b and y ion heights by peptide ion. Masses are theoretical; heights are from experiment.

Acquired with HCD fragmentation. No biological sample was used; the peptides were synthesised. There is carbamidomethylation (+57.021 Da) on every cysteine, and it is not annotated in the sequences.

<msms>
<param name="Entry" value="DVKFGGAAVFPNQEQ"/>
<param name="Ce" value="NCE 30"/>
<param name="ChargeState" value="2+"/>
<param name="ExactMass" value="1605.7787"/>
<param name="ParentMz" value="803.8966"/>
<ms2>
<ion mz="615.273" rel="1000" annotation="y(5)"/>
<ion mz="762.342" rel="630" annotation="y(6)"/>
<ion mz="992.520" rel="500" annotation="b(10)"/>
<ion mz="845.452" rel="490" annotation="b(9)"/>
<ion mz="147.076" rel="340" annotation="y(1)"/>
<ion mz="746.383" rel="280" annotation="b(8)"/>
<ion mz="675.346" rel="160" annotation="b(7)"/>
<ion mz="404.178" rel="140" annotation="y(3)"/>
<ion mz="490.266" rel="140" annotation="b(4)"/>
<ion mz="276.119" rel="80" annotation="y(2)"/>
<ion mz="343.198" rel="70" annotation="b(3)"/>
<ion mz="518.221" rel="60" annotation="y(4)"/>
<ion mz="547.287" rel="60" annotation="b(5)"/>
<ion mz="1203.616" rel="60" annotation="b(12)"/>
<ion mz="604.309" rel="50" annotation="b(6)"/>
<ion mz="666.341" rel="50" annotation="b(13)++"/>
<ion mz="1331.674" rel="50" annotation="b(13)"/>
<ion mz="730.862" rel="30" annotation="b(14)++"/>
<ion mz="1460.717" rel="30" annotation="b(14)"/>
<ion mz="215.103" rel="20" annotation="b(2)"/>
<ion mz="1117.527" rel="20" annotation="y(11)"/>
<ion mz="423.229" rel="10" annotation="b(9)++"/>
<ion mz="861.410" rel="10" annotation="y(7)"/>
</ms2>
</msms>

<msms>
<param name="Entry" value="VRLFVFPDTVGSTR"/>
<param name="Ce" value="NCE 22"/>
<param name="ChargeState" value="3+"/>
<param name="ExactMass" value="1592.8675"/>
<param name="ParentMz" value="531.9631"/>
<ms2>
<ion mz="416.712" rel="1000" annotation="y(8)++"/>
<ion mz="420.220" rel="710" annotation="y(4)"/>
<ion mz="762.466" rel="660" annotation="b(6)"/>
<ion mz="615.398" rel="460" annotation="b(5)"/>
<ion mz="832.416" rel="290" annotation="y(8)"/>
<ion mz="519.289" rel="190" annotation="y(5)"/>
<ion mz="538.300" rel="170" annotation="b(9)++"/>
<ion mz="490.246" rel="150" annotation="y(9)++"/>
<ion mz="620.336" rel="150" annotation="y(6)"/>
<ion mz="735.363" rel="120" annotation="y(7)"/>
<ion mz="381.737" rel="80" annotation="b(6)++"/>
<ion mz="1075.594" rel="60" annotation="b(9)"/>
<ion mz="363.199" rel="50" annotation="y(3)"/>
<ion mz="516.329" rel="50" annotation="b(4)"/>
<ion mz="974.546" rel="50" annotation="b(8)"/>
<ion mz="260.148" rel="40" annotation="y(5)++"/>
<ion mz="310.672" rel="40" annotation="y(6)++"/>
<ion mz="308.202" rel="20" annotation="b(5)++"/>
<ion mz="430.263" rel="20" annotation="b(7)++"/>
<ion mz="487.777" rel="20" annotation="b(8)++"/>
<ion mz="587.835" rel="20" annotation="b(10)++"/>
</ms2>
</msms>

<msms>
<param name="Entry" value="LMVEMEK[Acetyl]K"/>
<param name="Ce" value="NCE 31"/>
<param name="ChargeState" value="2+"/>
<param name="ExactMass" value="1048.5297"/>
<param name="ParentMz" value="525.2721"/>
<ms2>
<ion mz="805.412" rel="1000" annotation="y(6)"/>
<ion mz="245.132" rel="460" annotation="b(2)"/>
<ion mz="706.344" rel="450" annotation="y(5)"/>
<ion mz="577.301" rel="300" annotation="y(4)"/>
<ion mz="317.218" rel="260" annotation="y(2)"/>
<ion mz="936.453" rel="200" annotation="y(7)"/>
<ion mz="446.261" rel="100" annotation="y(3)"/>
<ion mz="147.113" rel="90" annotation="y(1)"/>
<ion mz="403.210" rel="40" annotation="y(6)++"/>
<ion mz="344.200" rel="30" annotation="b(3)"/>
<ion mz="473.243" rel="20" annotation="b(4)"/>
</ms2>
</msms>

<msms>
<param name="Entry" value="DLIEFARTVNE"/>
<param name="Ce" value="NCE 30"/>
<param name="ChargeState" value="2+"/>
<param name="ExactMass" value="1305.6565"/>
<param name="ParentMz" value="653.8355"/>
<ms2>
<ion mz="965.469" rel="1000" annotation="y(8)"/>
<ion mz="229.118" rel="790" annotation="b(2)"/>
<ion mz="836.426" rel="670" annotation="y(7)"/>
<ion mz="689.350" rel="380" annotation="b(6)"/>
<ion mz="262.103" rel="250" annotation="y(2)"/>
<ion mz="342.202" rel="240" annotation="b(3)"/>
<ion mz="1045.568" rel="240" annotation="b(9)"/>
<ion mz="1078.553" rel="210" annotation="y(9)"/>
<ion mz="148.060" rel="180" annotation="y(1)"/>
<ion mz="618.313" rel="150" annotation="b(5)"/>
<ion mz="471.245" rel="80" annotation="b(4)"/>
<ion mz="946.499" rel="80" annotation="b(8)"/>
<ion mz="845.452" rel="50" annotation="b(7)"/>
<ion mz="1159.611" rel="50" annotation="b(10)"/>
<ion mz="423.229" rel="20" annotation="b(7)++"/>
</ms2>
</msms>

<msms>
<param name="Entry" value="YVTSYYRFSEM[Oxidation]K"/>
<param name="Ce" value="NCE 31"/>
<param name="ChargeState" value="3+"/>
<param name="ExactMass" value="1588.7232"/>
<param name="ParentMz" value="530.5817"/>
<ms2>
<ion mz="664.303" rel="1000" annotation="y(10)++"/>
<ion mz="263.139" rel="211" annotation="b(2)"/>
<ion mz="613.779" rel="156" annotation="y(9)++"/>
<ion mz="713.837" rel="144" annotation="y(11)++"/>
<ion mz="294.148" rel="133" annotation="y(2)"/>
<ion mz="614.282" rel="100" annotation="b(5)"/>
<ion mz="147.113" rel="78" annotation="y(1)"/>
<ion mz="570.263" rel="78" annotation="y(8)++"/>
<ion mz="488.731" rel="22" annotation="y(7)++"/>
<ion mz="657.291" rel="22" annotation="y(5)"/>
<ion mz="976.456" rel="22" annotation="y(7)"/>
<ion mz="1139.519" rel="22" annotation="y(8)"/>
<ion mz="364.187" rel="11" annotation="b(3)"/>
<ion mz="510.223" rel="11" annotation="y(4)"/>
<ion mz="813.392" rel="11" annotation="y(6)"/>
<ion mz="1226.551" rel="11" annotation="y(9)"/>
</ms2>
</msms>

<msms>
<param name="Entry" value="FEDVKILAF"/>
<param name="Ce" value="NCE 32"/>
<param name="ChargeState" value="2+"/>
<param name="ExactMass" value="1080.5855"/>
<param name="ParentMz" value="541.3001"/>
<ms2>
<ion mz="166.086" rel="1000" annotation="y(1)"/>
<ion mz="277.118" rel="500" annotation="b(2)"/>
<ion mz="392.145" rel="410" annotation="b(3)"/>
<ion mz="237.123" rel="380" annotation="y(2)"/>
<ion mz="805.482" rel="290" annotation="y(7)"/>
<ion mz="732.393" rel="250" annotation="b(6)"/>
<ion mz="591.386" rel="220" annotation="y(5)"/>
<ion mz="916.514" rel="180" annotation="b(8)"/>
<ion mz="491.214" rel="150" annotation="b(4)"/>
<ion mz="845.477" rel="140" annotation="b(7)"/>
<ion mz="934.524" rel="100" annotation="y(8)"/>
<ion mz="690.455" rel="90" annotation="y(6)"/>
<ion mz="619.309" rel="70" annotation="b(5)"/>
<ion mz="463.292" rel="20" annotation="y(4)"/>
</ms2>
</msms>

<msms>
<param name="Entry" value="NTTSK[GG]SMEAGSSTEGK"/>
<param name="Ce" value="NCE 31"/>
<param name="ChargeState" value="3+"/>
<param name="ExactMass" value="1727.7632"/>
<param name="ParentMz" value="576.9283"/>
<ms2>
<ion mz="665.310" rel="1000" annotation="y(7)"/>
<ion mz="736.347" rel="910" annotation="y(8)"/>
<ion mz="865.390" rel="500" annotation="y(9)"/>
<ion mz="216.098" rel="380" annotation="b(2)"/>
<ion mz="757.344" rel="320" annotation="y(14)++"/>
<ion mz="1083.462" rel="260" annotation="y(11)"/>
<ion mz="608.289" rel="250" annotation="y(6)"/>
<ion mz="521.257" rel="210" annotation="y(5)"/>
<ion mz="204.134" rel="190" annotation="y(2)"/>
<ion mz="706.820" rel="170" annotation="y(13)++"/>
<ion mz="663.304" rel="160" annotation="y(12)++"/>
<ion mz="434.225" rel="140" annotation="y(4)"/>
<ion mz="996.430" rel="130" annotation="y(10)"/>
<ion mz="333.177" rel="80" annotation="y(3)"/>
<ion mz="147.113" rel="60" annotation="y(1)"/>
<ion mz="733.348" rel="50" annotation="b(6)"/>
<ion mz="368.677" rel="40" annotation="y(8)++"/>
<ion mz="304.648" rel="30" annotation="y(6)++"/>
</ms2>
</msms>

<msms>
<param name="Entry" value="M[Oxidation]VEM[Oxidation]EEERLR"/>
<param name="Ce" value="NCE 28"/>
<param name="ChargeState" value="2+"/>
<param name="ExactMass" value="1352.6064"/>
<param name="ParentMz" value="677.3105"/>
<ms2>
<ion mz="175.119" rel="1000" annotation="y(1)"/>
<ion mz="489.737" rel="770" annotation="y(7)++"/>
<ion mz="573.347" rel="700" annotation="y(4)"/>
<ion mz="444.304" rel="650" annotation="y(3)"/>
<ion mz="247.111" rel="400" annotation="b(2)"/>
<ion mz="376.154" rel="340" annotation="b(3)"/>
<ion mz="702.389" rel="240" annotation="y(5)"/>
<ion mz="554.259" rel="220" annotation="y(8)++"/>
<ion mz="288.203" rel="190" annotation="y(2)"/>
<ion mz="416.220" rel="180" annotation="y(6)++"/>
<ion mz="1179.502" rel="180" annotation="b(9)"/>
</ms2>
</msms>

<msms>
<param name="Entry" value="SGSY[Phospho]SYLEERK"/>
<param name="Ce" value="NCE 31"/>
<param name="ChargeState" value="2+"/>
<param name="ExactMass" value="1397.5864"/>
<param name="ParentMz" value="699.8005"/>
<ms2>
<ion mz="924.479" rel="1000" annotation="y(7)"/>
<ion mz="561.299" rel="990" annotation="y(4)"/>
<ion mz="627.774" rel="920" annotation="y(9)++"/>
<ion mz="674.383" rel="850" annotation="y(5)"/>
<ion mz="837.446" rel="640" annotation="y(6)"/>
<ion mz="432.257" rel="540" annotation="y(3)"/>
<ion mz="656.284" rel="500" annotation="y(10)++"/>
<ion mz="584.258" rel="360" annotation="y(8)++"/>
<ion mz="303.214" rel="320" annotation="y(2)"/>
<ion mz="232.093" rel="210" annotation="b(3)"/>
<ion mz="1167.508" rel="210" annotation="y(8)"/>
<ion mz="475.122" rel="180" annotation="b(4)"/>
<ion mz="145.061" rel="170" annotation="b(2)"/>
<ion mz="1254.540" rel="110" annotation="y(9)"/>
<ion mz="626.748" rel="90" annotation="b(10)++"/>
<ion mz="147.113" rel="80" annotation="y(1)"/>
<ion mz="725.218" rel="80" annotation="b(6)"/>
<ion mz="462.743" rel="70" annotation="y(7)++"/>
<ion mz="562.154" rel="70" annotation="b(5)"/>
<ion mz="1252.488" rel="70" annotation="b(10)"/>
<ion mz="838.302" rel="40" annotation="b(7)"/>
<ion mz="419.227" rel="30" annotation="y(6)++"/>
<ion mz="967.344" rel="30" annotation="b(8)"/>
<ion mz="1096.387" rel="20" annotation="b(9)"/>
</ms2>
</msms>

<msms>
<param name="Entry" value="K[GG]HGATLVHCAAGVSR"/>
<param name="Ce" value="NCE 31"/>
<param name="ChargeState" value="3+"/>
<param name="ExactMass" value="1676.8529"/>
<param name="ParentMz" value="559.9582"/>
<ms2>
<ion mz="720.346" rel="1000" annotation="y(7)"/>
<ion mz="429.206" rel="720" annotation="y(8)++"/>
<ion mz="649.835" rel="690" annotation="y(13)++"/>
<ion mz="821.463" rel="600" annotation="b(7)"/>
<ion mz="380.204" rel="370" annotation="b(2)"/>
<ion mz="718.365" rel="370" annotation="y(14)++"/>
<ion mz="857.405" rel="370" annotation="y(8)"/>
<ion mz="479.764" rel="360" annotation="b(8)++"/>
<ion mz="489.278" rel="300" annotation="y(5)"/>
<ion mz="559.780" rel="300" annotation="b(9)++"/>
<ion mz="722.394" rel="260" annotation="b(6)"/>
<ion mz="418.241" rel="160" annotation="y(4)"/>
<ion mz="595.298" rel="100" annotation="b(10)++"/>
<ion mz="630.817" rel="100" annotation="b(11)++"/>
<ion mz="175.119" rel="80" annotation="y(1)"/>
<ion mz="478.740" rel="80" annotation="y(9)++"/>
<ion mz="659.328" rel="70" annotation="b(12)++"/>
<ion mz="956.473" rel="70" annotation="y(9)"/>
<ion mz="585.806" rel="60" annotation="y(11)++"/>
<ion mz="958.522" rel="60" annotation="b(8)"/>
<ion mz="535.282" rel="50" annotation="y(10)++"/>
<ion mz="609.310" rel="50" annotation="b(5)"/>
<ion mz="621.325" rel="50" annotation="y(12)++"/>
<ion mz="360.677" rel="40" annotation="y(7)++"/>
<ion mz="361.701" rel="40" annotation="b(6)++"/>
<ion mz="411.235" rel="40" annotation="b(7)++"/>
<ion mz="437.226" rel="40" annotation="b(3)"/>
<ion mz="508.263" rel="40" annotation="b(4)"/>
<ion mz="262.151" rel="30" annotation="y(2)"/>
<ion mz="708.862" rel="30" annotation="b(13)++"/>
<ion mz="1069.557" rel="20" annotation="y(10)"/>
</ms2>
</msms>